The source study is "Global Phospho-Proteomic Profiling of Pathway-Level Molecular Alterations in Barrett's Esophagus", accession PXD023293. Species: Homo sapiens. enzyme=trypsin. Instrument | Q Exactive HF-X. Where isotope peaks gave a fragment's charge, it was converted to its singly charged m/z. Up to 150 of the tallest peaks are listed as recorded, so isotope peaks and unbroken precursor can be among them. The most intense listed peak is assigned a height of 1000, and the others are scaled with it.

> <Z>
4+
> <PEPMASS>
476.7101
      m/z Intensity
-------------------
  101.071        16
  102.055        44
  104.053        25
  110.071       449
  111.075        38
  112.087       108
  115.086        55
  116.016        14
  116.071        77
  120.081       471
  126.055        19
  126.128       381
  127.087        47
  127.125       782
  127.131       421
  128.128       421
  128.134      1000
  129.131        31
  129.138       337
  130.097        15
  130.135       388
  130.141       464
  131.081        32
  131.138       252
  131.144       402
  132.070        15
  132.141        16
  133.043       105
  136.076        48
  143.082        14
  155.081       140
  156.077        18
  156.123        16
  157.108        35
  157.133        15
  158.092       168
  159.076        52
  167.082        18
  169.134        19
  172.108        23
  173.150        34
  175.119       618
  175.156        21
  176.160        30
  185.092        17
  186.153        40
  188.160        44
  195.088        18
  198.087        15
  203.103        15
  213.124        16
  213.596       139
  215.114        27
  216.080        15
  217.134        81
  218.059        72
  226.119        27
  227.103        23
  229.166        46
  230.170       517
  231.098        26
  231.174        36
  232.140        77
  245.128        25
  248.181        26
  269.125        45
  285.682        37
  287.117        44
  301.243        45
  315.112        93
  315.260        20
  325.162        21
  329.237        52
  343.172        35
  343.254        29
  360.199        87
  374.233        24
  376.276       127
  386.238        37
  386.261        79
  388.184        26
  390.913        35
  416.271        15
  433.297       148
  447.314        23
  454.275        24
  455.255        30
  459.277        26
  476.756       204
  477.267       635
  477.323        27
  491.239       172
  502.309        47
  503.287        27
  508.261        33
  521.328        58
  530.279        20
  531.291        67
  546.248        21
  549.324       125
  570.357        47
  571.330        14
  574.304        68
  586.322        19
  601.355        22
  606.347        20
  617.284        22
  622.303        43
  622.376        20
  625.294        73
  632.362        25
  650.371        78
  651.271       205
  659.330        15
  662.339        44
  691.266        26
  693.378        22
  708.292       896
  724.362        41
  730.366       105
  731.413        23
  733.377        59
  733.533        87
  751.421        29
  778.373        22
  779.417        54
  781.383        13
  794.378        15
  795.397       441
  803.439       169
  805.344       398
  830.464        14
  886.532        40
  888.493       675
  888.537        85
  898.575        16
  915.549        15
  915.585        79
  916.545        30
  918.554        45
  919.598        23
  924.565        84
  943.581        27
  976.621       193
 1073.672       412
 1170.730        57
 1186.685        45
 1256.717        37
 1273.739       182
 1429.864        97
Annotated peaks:
- 128.134: reporter ion
- 708.292: b12^2
- 127.125: reporter ion
- 175.119: y1
- 130.141: reporter ion
- 110.071: immonium H
- 128.128: reporter ion
- 127.131: reporter ion
- 131.144: reporter ion
- 130.135: reporter ion
- 126.128: reporter ion
- 129.138: reporter ion
- 131.138: reporter ion
- 158.092: y1-NH3
- 112.087: immonium R-NH3
- 102.055: immonium E
- 111.075: immonium H M+1
- 343.172: y3-H2O
- 157.108: y1-H2O
- 129.131: reporter ion
- 104.053: immonium M
- 245.128: y4^2
- 132.141: reporter ion M+1
- 101.071: immonium Q
Suggested sequence: [+42.0106]-M[+15.9949]RHEAPMQM[+15.9949]ASAQDAR, probability 35% / [+42.0106]-M[+15.9949]RHEAPM[+15.9949]QMASAQDAR, probability 15% / [+42.0106]-MRHEAPM[+15.9949]QM[+15.9949]ASAQDAR, probability 5% / another sequence or form, probability 45%
The peaks do not settle the modification site.
Measured neutral mass: 1902.811 Da